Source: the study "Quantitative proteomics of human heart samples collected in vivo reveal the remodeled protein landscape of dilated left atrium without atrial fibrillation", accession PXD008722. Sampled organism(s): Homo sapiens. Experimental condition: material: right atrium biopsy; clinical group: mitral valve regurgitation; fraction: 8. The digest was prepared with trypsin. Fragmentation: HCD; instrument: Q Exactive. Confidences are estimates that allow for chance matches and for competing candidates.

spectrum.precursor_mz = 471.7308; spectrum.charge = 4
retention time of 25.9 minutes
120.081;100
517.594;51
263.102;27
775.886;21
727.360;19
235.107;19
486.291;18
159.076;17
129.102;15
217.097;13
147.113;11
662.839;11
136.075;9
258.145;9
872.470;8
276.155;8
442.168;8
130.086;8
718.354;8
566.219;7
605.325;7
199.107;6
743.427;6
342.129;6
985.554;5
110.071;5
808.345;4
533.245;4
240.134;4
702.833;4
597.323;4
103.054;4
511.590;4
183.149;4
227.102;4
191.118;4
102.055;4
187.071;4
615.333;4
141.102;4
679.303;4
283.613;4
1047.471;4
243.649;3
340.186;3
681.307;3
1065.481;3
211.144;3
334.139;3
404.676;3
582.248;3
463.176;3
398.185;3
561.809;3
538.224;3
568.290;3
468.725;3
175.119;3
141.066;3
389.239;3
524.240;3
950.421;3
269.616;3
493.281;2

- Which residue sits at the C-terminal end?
  Lysine, written K.

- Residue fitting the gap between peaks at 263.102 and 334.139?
  The residue matching the gap of 71.037 is alanine (A), residue mass 71.037.

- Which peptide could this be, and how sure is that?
  FDAPEDSHLEKEPLEK - confident, 99%

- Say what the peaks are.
  - 147.113: y1 +K
- 276.155: y2 +E
- 389.239: y3 +L
- 486.291: y4 +P
- 243.649: y4^2+
- 615.333: y5 +E
- 743.427: y6 +K
- 872.470: y7 +E
- 985.554: y8 +L
- 493.281: y8^2+
- 561.809: y9^2+ +H
- 605.325: y10^2+ +S
- 662.839: y11^2+ +D
- 727.360: y12^2+ +E
- 775.886: y13^2+ +P
- 517.594: y13^3+
- 263.102: b2 +FD
- 334.139: b3 +A
- 129.102: y1-H2O
- 130.086: y1-NH3
- 258.145: y2-H2O
- 597.323: y5-H2O
- 718.354: y12-H2O^2+
- 235.107: a2
- 159.076: int(DA-CO)
- 183.149: int(PL-CO)
- 187.071: int(DA)
- 199.107: int(PE-CO)
- 211.144: int(PL)
- 227.102: int(PE)
- 340.186: int(EPL)
- 342.129: int(PED)
- 566.219: int(PEDSH)
- 679.303: int(PEDSHL)
- 102.055: immonium E
- 110.071: immonium H
- 120.081: immonium F